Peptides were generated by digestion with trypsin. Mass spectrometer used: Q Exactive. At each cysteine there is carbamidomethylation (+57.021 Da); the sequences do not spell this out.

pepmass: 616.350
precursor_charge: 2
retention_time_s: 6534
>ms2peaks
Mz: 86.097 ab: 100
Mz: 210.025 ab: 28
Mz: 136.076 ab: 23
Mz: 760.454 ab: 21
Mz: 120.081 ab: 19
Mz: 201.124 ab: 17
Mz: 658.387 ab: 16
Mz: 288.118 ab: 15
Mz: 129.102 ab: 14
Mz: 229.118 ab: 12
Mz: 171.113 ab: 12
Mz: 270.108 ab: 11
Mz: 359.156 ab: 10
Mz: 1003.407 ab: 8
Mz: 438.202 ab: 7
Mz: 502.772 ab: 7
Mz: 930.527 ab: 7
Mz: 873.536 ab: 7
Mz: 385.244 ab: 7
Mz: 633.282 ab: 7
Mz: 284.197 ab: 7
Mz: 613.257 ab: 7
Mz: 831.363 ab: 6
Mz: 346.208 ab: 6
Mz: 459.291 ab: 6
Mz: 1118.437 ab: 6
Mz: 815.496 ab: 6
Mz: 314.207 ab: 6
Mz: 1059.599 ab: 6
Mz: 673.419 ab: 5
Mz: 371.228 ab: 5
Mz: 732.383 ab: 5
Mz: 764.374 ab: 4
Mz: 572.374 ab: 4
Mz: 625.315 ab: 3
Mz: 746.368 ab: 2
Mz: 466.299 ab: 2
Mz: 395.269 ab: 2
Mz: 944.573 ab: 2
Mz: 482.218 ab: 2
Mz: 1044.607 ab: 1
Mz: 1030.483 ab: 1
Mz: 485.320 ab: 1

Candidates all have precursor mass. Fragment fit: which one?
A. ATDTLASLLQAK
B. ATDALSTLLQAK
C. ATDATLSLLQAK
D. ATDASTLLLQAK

It's B: ATDALSTLLQAK.

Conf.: almost certain
Peak annotations: 86.097 [imm(L/I)], 129.102 [y1-H2O], 201.124 [y2-NH3], 270.108 [b3-H2O], 288.118 [b3], 346.208 [y3], 359.156 [b4], 459.291 [y4], 572.374 [y5], 673.419 [y6], 760.454 [y7], 873.536 [y8], 944.573 [y9], 1059.599 [y10]
Another precursor seems to contribute: IDGDAFMCFR [z=2] - 229.118 [b2], 482.218 [y3], 613.257 [y4], 831.363 [y6], 1003.407 [y8], 1118.437 [y9]